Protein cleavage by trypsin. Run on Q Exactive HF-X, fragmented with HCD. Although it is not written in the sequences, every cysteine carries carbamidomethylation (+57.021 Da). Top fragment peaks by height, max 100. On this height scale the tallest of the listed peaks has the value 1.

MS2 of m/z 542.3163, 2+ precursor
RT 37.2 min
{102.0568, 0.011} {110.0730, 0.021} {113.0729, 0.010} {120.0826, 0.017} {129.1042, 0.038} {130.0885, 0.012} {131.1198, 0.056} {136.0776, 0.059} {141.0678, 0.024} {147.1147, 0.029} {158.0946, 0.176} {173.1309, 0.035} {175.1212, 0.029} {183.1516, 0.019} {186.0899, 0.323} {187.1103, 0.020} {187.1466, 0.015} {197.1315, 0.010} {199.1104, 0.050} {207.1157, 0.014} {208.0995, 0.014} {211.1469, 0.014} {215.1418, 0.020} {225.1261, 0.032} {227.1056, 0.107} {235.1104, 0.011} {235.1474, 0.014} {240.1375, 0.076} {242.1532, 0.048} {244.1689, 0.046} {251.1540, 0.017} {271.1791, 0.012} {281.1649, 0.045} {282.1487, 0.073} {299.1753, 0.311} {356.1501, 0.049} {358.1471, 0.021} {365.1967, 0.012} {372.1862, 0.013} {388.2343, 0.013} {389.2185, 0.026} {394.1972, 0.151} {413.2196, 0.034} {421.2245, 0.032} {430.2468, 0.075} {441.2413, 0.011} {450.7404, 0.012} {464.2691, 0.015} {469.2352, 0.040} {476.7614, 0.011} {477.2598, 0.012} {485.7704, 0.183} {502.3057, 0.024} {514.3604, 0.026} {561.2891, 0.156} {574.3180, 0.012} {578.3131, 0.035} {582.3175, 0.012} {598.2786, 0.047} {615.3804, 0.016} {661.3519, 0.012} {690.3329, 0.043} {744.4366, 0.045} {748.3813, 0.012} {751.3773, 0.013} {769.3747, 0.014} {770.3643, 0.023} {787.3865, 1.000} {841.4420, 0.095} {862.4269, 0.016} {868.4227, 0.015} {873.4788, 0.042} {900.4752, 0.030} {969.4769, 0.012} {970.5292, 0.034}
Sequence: IPEEIINQK, probability 90%
Elemental formula: C48H82N12O16
Theoretical neutral mass: 1082.5972 Da
Stretches of unproven order: N7-Q8
Labelled peaks:
* 102.0568 = imm E
* 129.1042 = y1-H2O
* 130.0885 = y1-NH3
* 147.1147 = y1
* 183.1516 = a2
* 211.1469 = b2
* 389.2185 = y3
* 441.2413 = a4
* 469.2352 = b4
* 476.7614 = y8-H2O++
* 477.2598 = y8-NH3++
* 485.7704 = y8++
* 502.3057 = y4
* 582.3175 = b5
* 744.4366 = y6
* 873.4788 = y7
* 970.5292 = y8
Probable second peptide in the scan: HLNVNPSNSSWVNR, charge 3, m/z 541.94; its peaks: y1 175.1212, b2 251.1540, b3 365.1967, y3 388.2343, b4 464.2691, y4 574.3180, b5 578.3131, y5 661.3519, y6 748.3813, y7 862.4269